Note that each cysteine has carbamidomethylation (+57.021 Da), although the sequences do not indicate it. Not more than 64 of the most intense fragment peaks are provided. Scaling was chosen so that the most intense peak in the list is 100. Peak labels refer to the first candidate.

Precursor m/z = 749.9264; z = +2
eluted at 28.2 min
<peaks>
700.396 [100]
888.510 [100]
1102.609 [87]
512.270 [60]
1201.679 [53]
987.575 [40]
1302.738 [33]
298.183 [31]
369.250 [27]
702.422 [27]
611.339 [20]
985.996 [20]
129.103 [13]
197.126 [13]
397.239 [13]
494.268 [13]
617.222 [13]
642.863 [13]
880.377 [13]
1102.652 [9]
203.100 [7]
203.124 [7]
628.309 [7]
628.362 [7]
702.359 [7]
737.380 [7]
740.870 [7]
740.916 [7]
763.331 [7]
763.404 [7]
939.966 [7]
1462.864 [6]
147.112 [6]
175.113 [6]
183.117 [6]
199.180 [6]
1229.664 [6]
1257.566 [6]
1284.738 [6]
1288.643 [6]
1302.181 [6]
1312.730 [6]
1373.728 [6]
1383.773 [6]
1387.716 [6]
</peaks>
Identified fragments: y(6)+ (702.422), y(8)+ (888.510), y(9)+ (987.575), y(10)+ (1102.609), y(11)+ (1201.679), y(12)+ (1302.738), y(13)++ (700.396), b(2)+ (197.126), b(4)+ (397.239), b(5)+ (512.270), b(6)+ (611.339), y(12)-H2O+ (1284.738), y(12)-H2O++ (642.863), b(5)-H2O+ (494.268), a(4)+ (369.250), p-H2O++ (740.916)
Suggested sequence: VPTVDVSVVDLTVR
Estimated confidence: firm
Molecular formula: C66H115N17O22
Theoretical neutral mass: 1497.8403 Da
Bonds covered: 7 of 13
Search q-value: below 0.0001
Measured neutral mass: 1497.838 Da

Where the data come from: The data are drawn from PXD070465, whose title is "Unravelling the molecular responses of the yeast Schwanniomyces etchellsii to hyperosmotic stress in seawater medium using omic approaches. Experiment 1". Conditions of this sample: organism: Schwanniomyces etchellsii; strain: CECT 11406; material: yeast cells. Digestion was done with trypsin. Acquisition instrument: TripleTOF 6600+.